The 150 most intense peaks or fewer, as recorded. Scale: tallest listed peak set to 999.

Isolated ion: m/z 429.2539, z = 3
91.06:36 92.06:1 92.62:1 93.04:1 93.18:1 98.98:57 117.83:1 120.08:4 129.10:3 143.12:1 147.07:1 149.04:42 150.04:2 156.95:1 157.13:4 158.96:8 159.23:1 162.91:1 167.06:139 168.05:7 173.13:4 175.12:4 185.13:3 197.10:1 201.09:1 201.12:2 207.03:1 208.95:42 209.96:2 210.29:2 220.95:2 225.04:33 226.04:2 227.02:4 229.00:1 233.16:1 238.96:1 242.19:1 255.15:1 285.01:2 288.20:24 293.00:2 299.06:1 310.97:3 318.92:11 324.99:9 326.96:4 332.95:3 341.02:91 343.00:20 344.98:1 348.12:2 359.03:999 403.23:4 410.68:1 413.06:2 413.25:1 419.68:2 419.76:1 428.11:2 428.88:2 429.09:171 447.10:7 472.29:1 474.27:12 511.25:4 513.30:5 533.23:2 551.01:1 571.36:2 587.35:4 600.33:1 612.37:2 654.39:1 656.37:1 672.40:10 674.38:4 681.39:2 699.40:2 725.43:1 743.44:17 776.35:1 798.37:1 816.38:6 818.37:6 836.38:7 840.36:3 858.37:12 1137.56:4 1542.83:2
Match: ALKAEVSLADIR (toss-up)
What each peak is:
| m/z | ion |
|---|---|
| 157.13 | a2 |
| 175.12 | y1 |
| 185.13 | b2 |
| 288.20 | y2 |
| 403.23 | y3 |
| 474.27 | y4 |
| 513.30 | b5 |
| 587.35 | y5 |
| 612.37 | b6 |
| 656.37 | y6-H2O |
| 674.38 | y6 |
| 681.39 | b7-H2O |
| 699.40 | b7 |

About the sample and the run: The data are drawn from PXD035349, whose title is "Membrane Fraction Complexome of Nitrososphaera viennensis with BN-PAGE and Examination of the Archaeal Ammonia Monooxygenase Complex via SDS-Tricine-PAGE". Sampled organism(s): Nitrososphaera viennensis EN76. Conditions of this sample: strain: EN76; material: membrane fraction; medium: freshwater medium with ammonium chloride and pyruvate; setting: continuous bioreactor culture; extract: n-dodecyl-beta-D-maltoside solubilised membrane proteins, gel bands. Enzyme: trypsin. Instrument | Q Exactive HF. Charge deconvolution was applied to those fragments whose charge was readable.